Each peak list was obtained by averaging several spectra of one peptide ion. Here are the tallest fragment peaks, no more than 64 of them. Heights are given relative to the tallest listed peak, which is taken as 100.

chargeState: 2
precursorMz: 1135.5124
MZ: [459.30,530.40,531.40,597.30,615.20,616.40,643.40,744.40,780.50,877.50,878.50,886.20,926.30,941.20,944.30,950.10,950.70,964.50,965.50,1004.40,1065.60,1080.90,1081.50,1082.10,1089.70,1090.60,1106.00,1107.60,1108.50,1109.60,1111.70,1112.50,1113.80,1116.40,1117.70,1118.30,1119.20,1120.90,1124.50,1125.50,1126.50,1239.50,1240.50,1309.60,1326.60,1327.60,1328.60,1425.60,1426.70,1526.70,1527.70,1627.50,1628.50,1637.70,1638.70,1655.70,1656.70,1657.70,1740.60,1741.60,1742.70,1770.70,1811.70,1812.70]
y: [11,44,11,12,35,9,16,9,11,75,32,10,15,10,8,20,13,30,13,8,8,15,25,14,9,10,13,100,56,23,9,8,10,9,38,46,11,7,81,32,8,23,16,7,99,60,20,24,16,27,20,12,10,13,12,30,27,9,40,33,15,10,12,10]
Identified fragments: 459.30 -> y4; 530.40 -> y5; 531.40 -> y5 iso1; 597.30 -> b5-H2O; 615.20 -> b5; 643.40 -> y6; 780.50 -> y7; 877.50 -> y8; 878.50 -> y8 iso1; 926.30 -> b8-H2O; 944.30 -> b8; 950.10 -> y17(2+); 964.50 -> y9; 965.50 -> y9 iso1; 1124.50 -> y10; 1125.50 -> y10 iso1; 1239.50 -> y11; 1240.50 -> y11 iso1; 1309.60 -> y12-NH3; 1326.60 -> y12; 1327.60 -> y12 iso1; 1425.60 -> y13; 1426.70 -> y13 iso1; 1526.70 -> y14; 1527.70 -> y14 iso1; 1627.50 -> b14; 1628.50 -> b14 iso1; 1637.70 -> y15-H2O; 1655.70 -> y15; 1656.70 -> y15 iso1; 1740.60 -> b15; 1741.60 -> b15 iso1; 1770.70 -> y16; 1811.70 -> b16; 1812.70 -> b16 iso1
Rank 1: Q(pyro)MEKDETVSDC(cam)SPHIANIGR
How sure: confident, 99%
Mods: cyclisation to pyroglutamate on Q1 and carbamidomethylation on C11 | Monoisotopic mass: 2269.0103 Da | Intensity explained: 64% | Source protein: F-actin-capping protein subunit beta (Capzb, Q5XI32) | Position in protein: 196-215 | Organism: Rattus norvegicus

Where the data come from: The analysed material came from Rattus norvegicus. The fragments were produced by CID. Fragment masses are of low resolution, good to about 0.5 m/z.